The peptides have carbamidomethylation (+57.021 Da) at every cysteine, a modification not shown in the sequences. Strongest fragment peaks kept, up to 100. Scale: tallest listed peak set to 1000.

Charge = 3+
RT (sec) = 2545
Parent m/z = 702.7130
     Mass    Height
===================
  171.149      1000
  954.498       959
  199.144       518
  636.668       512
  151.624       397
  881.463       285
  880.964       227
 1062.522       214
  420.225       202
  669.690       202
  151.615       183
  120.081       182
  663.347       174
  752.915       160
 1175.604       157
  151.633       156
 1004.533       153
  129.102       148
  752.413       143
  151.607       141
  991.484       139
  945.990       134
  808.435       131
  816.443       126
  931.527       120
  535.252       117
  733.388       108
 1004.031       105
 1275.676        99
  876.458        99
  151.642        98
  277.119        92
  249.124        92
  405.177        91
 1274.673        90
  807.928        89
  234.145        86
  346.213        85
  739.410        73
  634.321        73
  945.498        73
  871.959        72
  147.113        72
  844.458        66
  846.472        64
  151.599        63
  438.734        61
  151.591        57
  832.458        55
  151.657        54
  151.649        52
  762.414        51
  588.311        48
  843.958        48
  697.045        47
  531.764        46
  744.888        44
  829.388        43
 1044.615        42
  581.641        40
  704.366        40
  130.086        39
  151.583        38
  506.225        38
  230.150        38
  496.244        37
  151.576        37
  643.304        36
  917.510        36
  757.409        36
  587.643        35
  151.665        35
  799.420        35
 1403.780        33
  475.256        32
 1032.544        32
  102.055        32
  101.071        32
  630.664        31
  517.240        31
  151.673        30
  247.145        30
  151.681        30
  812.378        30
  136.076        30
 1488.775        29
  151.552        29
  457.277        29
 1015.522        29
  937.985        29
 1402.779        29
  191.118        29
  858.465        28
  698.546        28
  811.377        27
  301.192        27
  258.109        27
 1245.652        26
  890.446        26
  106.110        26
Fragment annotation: 147.113 is y1; 234.145 is y2; 420.225 is y3; 535.252 is y4; 663.347 is y5; 762.414 is y6; 876.458 is y7; 438.734 is y7(2+); 991.484 is y8; 496.244 is y8(2+); 1062.522 is y9; 531.764 is y9(2+); 1175.604 is y10; 588.311 is y10(2+); 1274.673 is y11; 1402.779 is y12; 752.413 is y13(2+); 816.443 is y14(2+); 880.964 is y15(2+); 587.643 is y15(3+); 954.498 is y16(2+); 636.668 is y16(3+); 1004.031 is y17(2+); 669.690 is y17(3+); 199.144 is b2; 346.213 is b3; 475.256 is b4; 704.366 is b6; 832.458 is b7; 931.527 is b8; 1044.615 is b9; 843.958 is b15(2+); 129.102 is y1-H2O; 130.086 is y1-NH3; 517.240 is y4-H2O; 807.928 is y14-NH3(2+); 871.959 is y15-H2O(2+); 945.498 is y16-H2O(2+); 945.990 is y16-NH3(2+); 171.149 is a2; 697.045 is prec-NH3(3+); 230.150 is int(TK); 247.145 is int(VF); 249.124 is int(FE-CO); 258.109 is int(EQ); 277.119 is int(FE); 405.177 is int(FEQ); 457.277 is int(QTKV); 506.225 is int(FEQT); 101.071 is imm. Q; 102.055 is imm. E; 120.081 is imm. F; 752.915 is y13(2+) M+1; 808.435 is y14-NH3(2+) M+1; 844.458 is b15(2+) M+1; 881.463 is y15(2+) M+1; 1004.533 is y17(2+) M+1; 1275.676 is y11 M+1; 1403.780 is y12 M+1
Leading candidate: VVFEQTKVIADNVKDWSK
Assignment confidence: very strong
Alternative assignments: -
Calculated mass: 2105.1157 Da
Precursor mass error: +0.7 ppm
Explained intensity: 77%
Backbone bonds with an ion: 17 of 17
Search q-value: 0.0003
From protein: Triosephosphate isomerase (TPI1, P60174)
Location: 143-160
Taxon: Homo sapiens
Observed mass: 2105.117 Da
Order not shown by the fragments: none

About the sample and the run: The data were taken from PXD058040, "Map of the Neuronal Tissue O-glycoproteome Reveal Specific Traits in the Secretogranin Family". Source species: Homo sapiens. Conditions of this sample: strain: SH-SY5Y; material: conditioned culture medium (secretome); genotype: wild type; medium: serum-free RPMI. The proteins had been digested by trypsin. Setup: Orbitrap Fusion, HCD.